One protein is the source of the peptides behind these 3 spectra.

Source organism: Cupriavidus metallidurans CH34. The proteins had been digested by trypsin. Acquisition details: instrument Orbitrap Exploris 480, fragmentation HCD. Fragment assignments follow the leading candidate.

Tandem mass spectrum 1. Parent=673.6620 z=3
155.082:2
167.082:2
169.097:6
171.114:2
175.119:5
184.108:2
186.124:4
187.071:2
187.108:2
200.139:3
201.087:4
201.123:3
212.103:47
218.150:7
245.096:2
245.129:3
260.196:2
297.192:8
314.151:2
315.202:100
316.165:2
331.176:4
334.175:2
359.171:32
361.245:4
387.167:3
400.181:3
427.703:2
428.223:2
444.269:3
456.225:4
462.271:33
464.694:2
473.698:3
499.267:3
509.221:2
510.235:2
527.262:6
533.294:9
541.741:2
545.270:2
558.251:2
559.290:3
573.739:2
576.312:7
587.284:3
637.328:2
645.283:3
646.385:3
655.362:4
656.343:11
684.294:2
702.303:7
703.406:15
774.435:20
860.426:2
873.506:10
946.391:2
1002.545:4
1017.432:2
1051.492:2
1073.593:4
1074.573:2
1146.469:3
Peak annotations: 774.435 y8, 703.406 y7, 873.506 y9, 533.294 y5, 702.303 b8, 169.097 b2-NH3, 361.245 y3, 186.124 b2, 1073.593 y11, 1002.545 y10, 1146.469 b12, 400.181 b9²⁺, 473.698 b10²⁺, 646.385 y6, 645.283 b7, 509.221 b11²⁺, 1017.432 b11, 260.196 y2, 946.391 b10, 684.294 b8-H2O, 558.251 b6, 573.739 b12²⁺, 464.694 b10-H2O²⁺
Call: GKGEDASGPM[Oxidation]AEVAGIGDTLK
Assignment confidence: almost certain
Runners-up: -

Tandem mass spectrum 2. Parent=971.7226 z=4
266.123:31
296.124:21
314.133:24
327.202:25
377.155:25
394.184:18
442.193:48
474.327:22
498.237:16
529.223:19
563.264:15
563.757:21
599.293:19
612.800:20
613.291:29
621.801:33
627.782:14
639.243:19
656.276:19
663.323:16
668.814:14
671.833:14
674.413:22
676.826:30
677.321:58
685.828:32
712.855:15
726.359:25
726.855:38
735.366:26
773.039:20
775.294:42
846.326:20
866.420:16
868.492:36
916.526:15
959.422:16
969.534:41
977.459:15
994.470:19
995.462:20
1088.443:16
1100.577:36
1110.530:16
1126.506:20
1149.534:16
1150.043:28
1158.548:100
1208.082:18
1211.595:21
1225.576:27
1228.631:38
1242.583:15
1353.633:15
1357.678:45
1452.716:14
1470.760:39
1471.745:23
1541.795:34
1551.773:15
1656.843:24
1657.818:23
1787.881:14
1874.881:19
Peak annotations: 1158.548 y21²⁺, 677.321 b11-NH3²⁺, 442.193 int. PSEQ, 1357.678 y12, 969.534 y9, 1470.760 y13, 1228.631 y11, 726.855 b12-NH3²⁺, 1100.577 y10, 868.492 y8, 1541.795 y14, 621.801 b10²⁺, 685.828 b11²⁺, 266.123 b2, 676.826 b11-H2O²⁺, 613.291 b10-NH3²⁺, 1150.043 y21-NH3²⁺, 1225.576 b10-NH3, 735.366 b12²⁺, 377.155 b3-NH3, 327.202 int. VQV, 726.359 b12-H2O²⁺, 1656.843 y15, 314.133 int. PSE, 674.413 y6, 474.327 y4, 1211.595 y11-NH3, 296.124 int. PSE-H2O, 563.757 b9-NH3²⁺, 995.462 b8-NH3, 1126.506 b9-NH3, 612.800 b10-H2O²⁺, 1874.881 y17, 529.223 int. PSEQS, 994.470 b8-H2O, 656.276 b5, 639.243 b5-NH3, 394.184 b3, 1208.082 y22²⁺, 498.237 b8-NH3²⁺, 1149.534 y21-H2O²⁺, 866.420 b7-NH3, 563.264 b9-H2O²⁺, 1353.633 b11-NH3, 1551.773 b13-NH3, 1242.583 b10, 1787.881 y16, 1452.716 b12-NH3
Call: QHQFDKVEMVQVVPSEQSMDALEQMTGHAETILK
Assignment confidence: almost certain
Runners-up: -

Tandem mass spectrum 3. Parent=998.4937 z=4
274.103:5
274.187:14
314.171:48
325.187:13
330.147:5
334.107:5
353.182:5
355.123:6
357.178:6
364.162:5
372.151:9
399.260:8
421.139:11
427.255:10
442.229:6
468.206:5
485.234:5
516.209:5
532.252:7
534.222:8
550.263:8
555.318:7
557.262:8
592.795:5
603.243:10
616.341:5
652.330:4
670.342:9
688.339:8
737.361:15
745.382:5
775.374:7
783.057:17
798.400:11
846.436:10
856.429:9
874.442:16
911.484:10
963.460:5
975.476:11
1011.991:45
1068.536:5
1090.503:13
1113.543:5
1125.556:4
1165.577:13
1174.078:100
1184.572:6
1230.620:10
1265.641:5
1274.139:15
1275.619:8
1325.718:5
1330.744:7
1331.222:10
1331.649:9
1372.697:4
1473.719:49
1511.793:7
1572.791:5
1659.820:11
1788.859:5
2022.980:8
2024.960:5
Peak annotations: 1174.078 y21²⁺, 1473.719 y13, 314.171 b3, 1011.991 y18²⁺, 783.057 y21³⁺, 737.361 y13²⁺, 1274.139 y23²⁺, 274.187 y2, 1090.503 y9, 1165.577 y21-NH3²⁺, 325.187 int. IPN, 975.476 y8, 798.400 b7, 421.139 int. SDAM[Oxidation], 1659.820 y15, 911.484 b8, 1230.620 y22²⁺, 427.255 b4, 846.436 y7, 670.342 b6, 372.151 int. QDQ, 2022.980 y18, 550.263 int. PHESV, 1275.619 y11, 688.339 int. PNLPHE, 399.260 a4, 555.318 b5, 357.178 int. IQD, 442.229 int. AEIQ, 1184.572 b11, 274.103 int. SDA, 1113.543 b10, 485.234 int. IQDQ, 963.460 y17²⁺, 334.107 int. DAM[Oxidation], 616.341 y5, 1572.791 y14, 1068.536 y19²⁺, 745.382 y6, 364.162 int. PHE, 1788.859 y16, 1125.556 y20²⁺, 652.330 b6-H2O
Call: LAEIQDQISDAM[Oxidation]LSIPNLPHESVPTGKDETENVEVR
Assignment confidence: almost certain
Runners-up: -

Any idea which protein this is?
Serine--tRNA ligase (serS, Q1LQJ5).

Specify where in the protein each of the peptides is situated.
GKGEDASGPMAEVAGIGDTLK (63-83), LAEIQDQISDAMLSIPNLPHESVPTGKDETENVEVR (89-124), QHQFDKVEMVQVVPSEQSMDALEQMTGHAETILK (287-320).

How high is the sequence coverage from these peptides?
Residues covered: 91; residues in the protein: 435; coverage: 21%.